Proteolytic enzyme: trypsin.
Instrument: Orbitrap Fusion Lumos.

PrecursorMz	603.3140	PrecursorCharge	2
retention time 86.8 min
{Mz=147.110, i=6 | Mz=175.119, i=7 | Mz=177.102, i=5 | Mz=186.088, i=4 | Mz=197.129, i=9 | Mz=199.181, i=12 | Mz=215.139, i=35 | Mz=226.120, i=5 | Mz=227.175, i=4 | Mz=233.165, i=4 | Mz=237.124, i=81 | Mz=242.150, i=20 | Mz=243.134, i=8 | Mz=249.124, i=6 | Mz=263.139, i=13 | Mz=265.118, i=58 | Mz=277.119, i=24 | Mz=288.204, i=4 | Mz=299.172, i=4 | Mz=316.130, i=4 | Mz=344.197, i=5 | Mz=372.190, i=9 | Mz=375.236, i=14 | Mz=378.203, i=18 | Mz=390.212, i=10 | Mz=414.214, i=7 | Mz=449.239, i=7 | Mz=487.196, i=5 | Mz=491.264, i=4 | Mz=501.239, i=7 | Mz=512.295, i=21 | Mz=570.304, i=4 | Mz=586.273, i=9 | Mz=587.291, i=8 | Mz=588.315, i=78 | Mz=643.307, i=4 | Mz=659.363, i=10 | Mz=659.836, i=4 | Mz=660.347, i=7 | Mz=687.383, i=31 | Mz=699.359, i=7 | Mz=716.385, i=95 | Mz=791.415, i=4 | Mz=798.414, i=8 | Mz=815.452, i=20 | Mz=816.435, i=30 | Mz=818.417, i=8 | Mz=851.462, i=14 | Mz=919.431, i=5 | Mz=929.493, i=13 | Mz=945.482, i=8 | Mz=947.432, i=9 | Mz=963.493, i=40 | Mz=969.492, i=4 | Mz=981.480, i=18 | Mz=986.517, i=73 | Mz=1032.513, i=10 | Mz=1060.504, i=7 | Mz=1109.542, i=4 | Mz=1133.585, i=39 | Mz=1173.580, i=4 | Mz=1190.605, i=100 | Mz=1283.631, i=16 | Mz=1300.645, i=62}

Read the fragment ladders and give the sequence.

The precursor m/z of 603.3140 at charge 2+ translates to a neutral mass of 1204.613 Da.

The y ions, taken from the C-terminus, build up from water plus a proton (19.018):
y1 147.110: +128.092 = K
y3 390.212: +243.102 = a gap that could be D + K, or D + Q, or E + N, or G + W
y4 491.264: +101.052 = T
y5 588.315: +97.051 = P
y6 687.383: +99.068 = V
y7 816.435: +129.052 = E
y8 963.493: +147.058 = F
The last y ion falls 242.13 short of MH+, which corresponds to a gap that could be E + L/I, or K + N

Putting the steps together: <242.13>FEVPT<243.102>K. This is not a full sequence.

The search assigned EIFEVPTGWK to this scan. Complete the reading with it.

The gap of 242.13 is EI, calculated 242.127.
The gap of 243.102 is GW, calculated 243.101.
Peptide mass: 1204.613 Da (calculated).

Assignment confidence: 0.99
Marked peaks:
mz,ion
147.110,y1
215.139,a2
243.134,b2
344.197,y6^2
372.190,b3-18
390.212,y3
491.264,y4
501.239,b4-18
570.304,y5-18
588.315,y5
687.383,y6
798.414,b7-18
816.435,y7
945.482,y8-18
963.493,y8